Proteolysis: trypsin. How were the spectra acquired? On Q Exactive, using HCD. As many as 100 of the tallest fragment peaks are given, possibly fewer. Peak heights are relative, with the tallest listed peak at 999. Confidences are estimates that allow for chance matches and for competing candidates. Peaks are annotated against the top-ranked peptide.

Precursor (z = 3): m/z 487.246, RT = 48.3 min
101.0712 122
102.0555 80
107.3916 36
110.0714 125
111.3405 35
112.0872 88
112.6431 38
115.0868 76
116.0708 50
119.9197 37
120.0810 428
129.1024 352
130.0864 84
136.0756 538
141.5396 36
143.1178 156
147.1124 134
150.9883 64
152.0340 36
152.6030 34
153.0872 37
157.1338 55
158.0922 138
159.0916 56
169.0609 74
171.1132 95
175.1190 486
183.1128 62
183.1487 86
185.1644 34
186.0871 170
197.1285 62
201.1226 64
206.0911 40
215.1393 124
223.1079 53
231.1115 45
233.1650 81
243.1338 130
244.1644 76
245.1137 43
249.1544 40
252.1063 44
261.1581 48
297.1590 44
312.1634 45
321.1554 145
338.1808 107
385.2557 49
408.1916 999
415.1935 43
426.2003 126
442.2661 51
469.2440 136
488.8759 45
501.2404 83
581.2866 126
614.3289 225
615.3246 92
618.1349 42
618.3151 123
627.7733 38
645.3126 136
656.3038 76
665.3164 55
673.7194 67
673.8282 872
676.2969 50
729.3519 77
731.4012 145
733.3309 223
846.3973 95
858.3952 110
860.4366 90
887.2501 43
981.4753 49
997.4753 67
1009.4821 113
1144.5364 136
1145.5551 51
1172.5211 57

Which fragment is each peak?
175.12 = y(1)+, 338.18 = y(2)+, 501.24 = y(3)+, 614.33 = y(4)+, 729.35 = y(5)+, 858.40 = y(6)+, 581.29 = y(8)++, 645.31 = y(9)++, 673.83 = y(10)++, 171.11 = b(2)+, 846.40 = b(7)+, 158.09 = y(1)-NH3+, 321.16 = y(2)-NH3+, 997.48 = y(7)-NH3+, 1144.54 = y(8)-NH3+, 665.32 = y(10)-NH3++, 415.19 = b(7)-NH3++, 143.12 = a(2)+, 186.09 = internal-GQ, 101.07 = Q immonium, 102.06 = E immonium, 112.09 = R-NH3 immonium, 120.08 = F immonium, 136.08 = Y immonium

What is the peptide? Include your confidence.
- IGQFREDLYYR	90%

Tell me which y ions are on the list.
y1, y2, y3, y4, y5, y6, y8, y9 and y10.